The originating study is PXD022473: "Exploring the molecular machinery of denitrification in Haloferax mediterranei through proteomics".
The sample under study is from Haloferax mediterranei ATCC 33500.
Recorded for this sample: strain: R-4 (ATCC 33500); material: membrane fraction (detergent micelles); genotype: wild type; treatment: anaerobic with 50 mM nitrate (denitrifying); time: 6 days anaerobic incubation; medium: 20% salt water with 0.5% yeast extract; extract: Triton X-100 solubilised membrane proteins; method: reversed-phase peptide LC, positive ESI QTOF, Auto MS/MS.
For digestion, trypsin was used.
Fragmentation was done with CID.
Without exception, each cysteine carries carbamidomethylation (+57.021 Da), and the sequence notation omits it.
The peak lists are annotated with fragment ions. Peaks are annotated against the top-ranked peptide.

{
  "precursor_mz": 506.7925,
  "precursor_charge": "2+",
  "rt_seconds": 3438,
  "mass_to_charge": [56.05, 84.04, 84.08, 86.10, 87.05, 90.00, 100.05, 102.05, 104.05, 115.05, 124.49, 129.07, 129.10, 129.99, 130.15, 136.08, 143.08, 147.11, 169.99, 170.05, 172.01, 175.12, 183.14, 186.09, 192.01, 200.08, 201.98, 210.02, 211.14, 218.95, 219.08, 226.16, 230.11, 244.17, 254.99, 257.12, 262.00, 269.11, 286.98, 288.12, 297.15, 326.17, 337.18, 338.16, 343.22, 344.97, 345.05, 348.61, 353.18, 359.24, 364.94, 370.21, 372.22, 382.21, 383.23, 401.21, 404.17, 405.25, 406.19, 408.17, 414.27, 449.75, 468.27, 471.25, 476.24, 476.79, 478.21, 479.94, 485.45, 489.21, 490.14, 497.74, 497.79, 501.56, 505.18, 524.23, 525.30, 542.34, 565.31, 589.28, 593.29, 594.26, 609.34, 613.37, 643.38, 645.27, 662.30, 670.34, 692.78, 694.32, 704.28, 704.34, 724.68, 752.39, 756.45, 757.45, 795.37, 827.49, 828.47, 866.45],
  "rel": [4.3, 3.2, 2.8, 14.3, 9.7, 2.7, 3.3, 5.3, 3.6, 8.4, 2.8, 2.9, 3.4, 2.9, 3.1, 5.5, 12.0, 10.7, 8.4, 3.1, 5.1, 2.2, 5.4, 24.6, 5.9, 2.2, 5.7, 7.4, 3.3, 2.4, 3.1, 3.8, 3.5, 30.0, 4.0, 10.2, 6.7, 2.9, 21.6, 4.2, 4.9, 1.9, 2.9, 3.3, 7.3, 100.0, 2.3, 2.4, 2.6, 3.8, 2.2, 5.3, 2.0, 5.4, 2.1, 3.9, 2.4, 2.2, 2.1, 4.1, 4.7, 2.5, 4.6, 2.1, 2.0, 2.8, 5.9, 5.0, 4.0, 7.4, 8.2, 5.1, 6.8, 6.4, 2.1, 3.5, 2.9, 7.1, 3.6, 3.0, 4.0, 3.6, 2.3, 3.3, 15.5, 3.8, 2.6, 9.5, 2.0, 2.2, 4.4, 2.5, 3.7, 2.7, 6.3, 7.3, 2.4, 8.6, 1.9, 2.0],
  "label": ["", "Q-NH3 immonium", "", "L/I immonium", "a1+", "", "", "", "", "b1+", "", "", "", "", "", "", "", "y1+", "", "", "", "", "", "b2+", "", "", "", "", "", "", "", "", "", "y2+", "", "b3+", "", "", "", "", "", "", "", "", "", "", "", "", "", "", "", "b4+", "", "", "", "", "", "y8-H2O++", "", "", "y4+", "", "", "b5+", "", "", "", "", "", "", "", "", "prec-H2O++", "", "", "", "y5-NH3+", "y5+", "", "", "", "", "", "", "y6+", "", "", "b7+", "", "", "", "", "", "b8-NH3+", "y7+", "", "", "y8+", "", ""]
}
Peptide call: [+43.0058]-AAALTQAVPK
Estimated confidence: 85%
Modified residues: carbamylation on the N-terminus
Elemental formula: C44H77N13O14
Calculated monoisotopic mass: 1011.5713 Da
Precursor mass error: -0.8 ppm
Explained intensity: 30%
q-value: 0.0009
Organism: Haloferax mediterranei
Neutral mass: 1011.570 Da
Residues the ladder does not order: none